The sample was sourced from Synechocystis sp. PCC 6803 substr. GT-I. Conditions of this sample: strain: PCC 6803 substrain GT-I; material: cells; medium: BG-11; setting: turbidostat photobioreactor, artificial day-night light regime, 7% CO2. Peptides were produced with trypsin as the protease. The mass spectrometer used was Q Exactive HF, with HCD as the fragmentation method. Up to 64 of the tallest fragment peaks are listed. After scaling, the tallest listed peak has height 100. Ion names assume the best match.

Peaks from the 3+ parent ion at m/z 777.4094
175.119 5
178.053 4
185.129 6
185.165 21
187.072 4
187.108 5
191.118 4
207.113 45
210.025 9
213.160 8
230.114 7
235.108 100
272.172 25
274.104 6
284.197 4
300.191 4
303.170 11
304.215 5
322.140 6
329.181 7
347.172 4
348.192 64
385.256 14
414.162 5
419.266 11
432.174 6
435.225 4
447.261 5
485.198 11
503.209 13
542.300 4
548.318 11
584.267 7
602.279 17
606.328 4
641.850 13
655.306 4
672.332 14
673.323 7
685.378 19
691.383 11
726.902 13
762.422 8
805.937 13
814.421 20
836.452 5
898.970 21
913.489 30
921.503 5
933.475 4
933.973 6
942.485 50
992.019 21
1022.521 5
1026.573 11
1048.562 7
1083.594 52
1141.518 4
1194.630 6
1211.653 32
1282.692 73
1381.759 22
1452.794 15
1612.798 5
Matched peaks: 175.12 = y1 +R, 272.17 = y2 +P, 385.26 = y3 +L, 548.32 = y4 +Y, 685.38 = y5 +H, 814.42 = y6 +E, 913.49 = y7 +V, 1026.57 = y8 +I, 1083.59 = y9 +G, 542.30 = y9 2+, 1211.65 = y10 +Q, 606.33 = y10 2+, 1282.69 = y11 +A, 641.85 = y11 2+, 1381.76 = y12 +V, 691.38 = y12 2+, 1452.79 = y13 +A, 726.90 = y13 2+, 762.42 = y14 2+ +A, 805.94 = y15 2+ +S, 898.97 = y17 2+ +GE, 942.49 = y18 2+ +S, 992.02 = y19 2+ +V, 1048.56 = y20 2+ +L, 235.11 = b2 +YA, 348.19 = b3 +L, 447.26 = b4 +V, 1194.63 = y10-NH3, 933.48 = y18-H2O 2+, 933.97 = y18-NH3 2+, 207.11 = a2, 419.27 = a4, 185.13 = int(AL), 185.17 = int(LV-CO), 187.07 = int(GE), 187.11 = int(VS), 213.16 = int(LV), 230.11 = int(SAA), 274.10 = int(SGE), 284.20 = int(ALV), 300.19 = int(LVS), 329.18 = int(SAAV)
Peptide: YALVSGESAAVAQGIVEHYLPR [99%]
Modifications: none | Elemental formula: C105H164N28O32 | Monoisotopic mass: 2329.2066 Da | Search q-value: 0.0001 | Protein match: Glycine--tRNA ligase beta subunit (glyS, Q55690) | Residues: 421-442 | Protein's organism: Synechocystis sp. | Order taken from the database: Y1-A2, G6-E7